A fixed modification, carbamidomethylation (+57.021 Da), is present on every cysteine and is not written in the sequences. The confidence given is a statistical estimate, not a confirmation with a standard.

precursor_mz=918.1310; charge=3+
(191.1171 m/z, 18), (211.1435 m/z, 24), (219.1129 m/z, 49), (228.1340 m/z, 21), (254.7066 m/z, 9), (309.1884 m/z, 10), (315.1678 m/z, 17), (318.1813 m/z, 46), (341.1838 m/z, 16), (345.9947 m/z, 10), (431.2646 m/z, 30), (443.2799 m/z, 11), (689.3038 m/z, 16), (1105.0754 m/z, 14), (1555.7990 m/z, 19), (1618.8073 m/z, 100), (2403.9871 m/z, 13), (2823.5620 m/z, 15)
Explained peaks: 318.1813 = y3 | 689.3038 = y6 | 1618.8073 = y14 | 1105.0754 = y19^2 | 228.1340 = b2 | 315.1678 = b3 | 211.1435 = IP internal
Sequence: LNSAASLNYSIPIVSCLLFSM[Oxidation]HNGK
Assignment confidence: very likely
Calculated monoisotopic mass: 2751.3724 Da; Precursor error: -0.4 ppm; Explained intensity: 54%; Protein: Fructose-1,6-bisphosphate aldolase/phosphatase (fbp, A0A060HR72); Taxon: Nitrososphaera viennensis; Precursor neutral mass: 2751.371 Da; Order taken from the database: L1-N2, A4-S6, L7-I11, P12-F19, S20-H22, N23-K25

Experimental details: In terms of species, the sample is from Nitrososphaera viennensis EN76. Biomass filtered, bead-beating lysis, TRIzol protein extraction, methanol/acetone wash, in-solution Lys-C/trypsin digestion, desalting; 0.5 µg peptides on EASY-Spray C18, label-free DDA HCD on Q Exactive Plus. Recorded for this sample: strain: EN76; material: cells; treatment: copper limitation (TETA chelator); time: 13 days; extract: TRIzol protein extract. Proteins were proteolysed with trypsin. Tandem mass spectra were obtained on Q Exactive Plus. Charge deconvolution was applied to those fragments whose charge was readable.